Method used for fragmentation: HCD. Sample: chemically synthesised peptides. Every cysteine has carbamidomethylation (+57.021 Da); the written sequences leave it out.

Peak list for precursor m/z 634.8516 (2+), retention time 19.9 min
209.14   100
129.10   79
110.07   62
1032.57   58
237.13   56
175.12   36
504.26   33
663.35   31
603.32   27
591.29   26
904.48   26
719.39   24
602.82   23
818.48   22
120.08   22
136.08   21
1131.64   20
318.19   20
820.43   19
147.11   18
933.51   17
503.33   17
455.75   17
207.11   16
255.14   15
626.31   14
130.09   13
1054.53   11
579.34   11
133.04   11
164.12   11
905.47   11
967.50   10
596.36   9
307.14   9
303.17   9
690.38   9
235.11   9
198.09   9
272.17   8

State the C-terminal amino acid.
K (lysine).

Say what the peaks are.
147.11	y1
503.33	y4
719.39	y6
818.48	y7
933.51	y8
1032.57	y9
1131.64	y10
237.13	b2
129.10	y1-H2O
130.09	y1-NH3
318.19	b3-H2O
209.14	a2
110.07	imm. H

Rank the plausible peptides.
HVVDVTDTVRK (prob. 99%)

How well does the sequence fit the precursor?
Against the calculated m/z of 634.8515, the error is +0.2 ppm.

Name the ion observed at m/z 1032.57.
m/z 1032.57 is y9: the last 9 residues (VDVTDTVRK), charge 1+.

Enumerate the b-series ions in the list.
b2.